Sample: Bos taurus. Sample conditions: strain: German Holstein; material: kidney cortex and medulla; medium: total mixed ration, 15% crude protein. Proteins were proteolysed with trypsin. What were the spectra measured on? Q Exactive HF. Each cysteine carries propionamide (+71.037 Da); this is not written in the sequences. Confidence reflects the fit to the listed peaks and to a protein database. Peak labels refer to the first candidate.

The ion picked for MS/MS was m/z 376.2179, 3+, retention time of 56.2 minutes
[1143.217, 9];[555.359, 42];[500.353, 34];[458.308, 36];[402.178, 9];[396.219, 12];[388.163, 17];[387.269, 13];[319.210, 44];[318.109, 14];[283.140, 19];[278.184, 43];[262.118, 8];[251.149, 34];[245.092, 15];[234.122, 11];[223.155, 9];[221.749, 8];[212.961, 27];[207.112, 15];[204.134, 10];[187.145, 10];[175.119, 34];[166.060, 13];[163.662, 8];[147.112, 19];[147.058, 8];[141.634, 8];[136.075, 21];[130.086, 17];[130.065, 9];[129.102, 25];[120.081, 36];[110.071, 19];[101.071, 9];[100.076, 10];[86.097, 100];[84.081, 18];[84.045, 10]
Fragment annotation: 86.097 imm. L/I, 175.119 y1, 278.184 y5++, 388.163 b3, 402.178 internal-NCL, 458.308 y4, 555.359 y5
Rank 1: VNCLAPGLIR [90%]
Mods: only the fixed ones | Chemical formula: C49H87N15O13S | Theoretical neutral mass: 1125.6328 Da | Precursor mass error: -0.9 ppm | Explained intensity: 35% | Cleavages seen: 4 of 9 | Protein match: Dehydrogenase/reductase SDR family member 4 (DHRS4, Q8SPU8) | Organism: Bos taurus | Measured neutral mass: 1125.632 Da | Stretches of unproven order: V1-C3, L4-A5, G7-I9